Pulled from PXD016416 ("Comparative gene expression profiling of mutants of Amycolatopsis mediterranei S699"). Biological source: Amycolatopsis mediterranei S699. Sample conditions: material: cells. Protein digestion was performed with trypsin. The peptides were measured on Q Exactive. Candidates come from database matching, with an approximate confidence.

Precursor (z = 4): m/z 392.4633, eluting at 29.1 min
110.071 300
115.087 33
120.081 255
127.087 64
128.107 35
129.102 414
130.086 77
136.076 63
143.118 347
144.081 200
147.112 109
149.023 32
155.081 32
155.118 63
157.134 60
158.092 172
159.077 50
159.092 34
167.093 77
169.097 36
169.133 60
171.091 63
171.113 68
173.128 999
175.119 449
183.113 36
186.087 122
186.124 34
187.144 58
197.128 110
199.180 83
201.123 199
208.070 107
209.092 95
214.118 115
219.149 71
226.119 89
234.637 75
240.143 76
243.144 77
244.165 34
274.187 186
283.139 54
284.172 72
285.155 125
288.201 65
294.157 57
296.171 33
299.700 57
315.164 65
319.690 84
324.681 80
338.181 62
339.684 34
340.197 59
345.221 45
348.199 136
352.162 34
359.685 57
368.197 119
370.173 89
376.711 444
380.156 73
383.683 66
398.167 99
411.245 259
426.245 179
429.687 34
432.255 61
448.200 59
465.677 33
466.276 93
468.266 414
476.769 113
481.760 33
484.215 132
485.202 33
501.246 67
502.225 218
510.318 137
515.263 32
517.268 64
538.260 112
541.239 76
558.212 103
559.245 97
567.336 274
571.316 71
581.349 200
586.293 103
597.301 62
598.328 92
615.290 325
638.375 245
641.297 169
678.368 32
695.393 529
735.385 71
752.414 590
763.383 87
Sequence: NKDGSLTVNAVH(+57.02)VR - 0.75
Neutral mass: 1565.824 Da
Matched peaks: 110.07 -> Imm-H, 158.09 -> y1-17, 175.12 -> y1, 226.12 -> b2-17, 234.64 -> y3(2+), 243.14 -> b2, 274.19 -> y2, 284.17 -> y4(2+), 285.16 -> internal-VNA, 315.16 -> internal-TVN, 319.69 -> y5(2+), 368.20 -> y6-17(2+), 376.71 -> y6(2+), 398.17 -> b4-17, 426.25 -> y7(2+), 468.27 -> y3, 476.77 -> y8(2+), 484.22 -> b5-18, 485.20 -> b5-17, 502.23 -> b5, 567.34 -> y4, 597.30 -> b6-18, 638.38 -> y5, 735.39 -> y6-17, 752.41 -> y6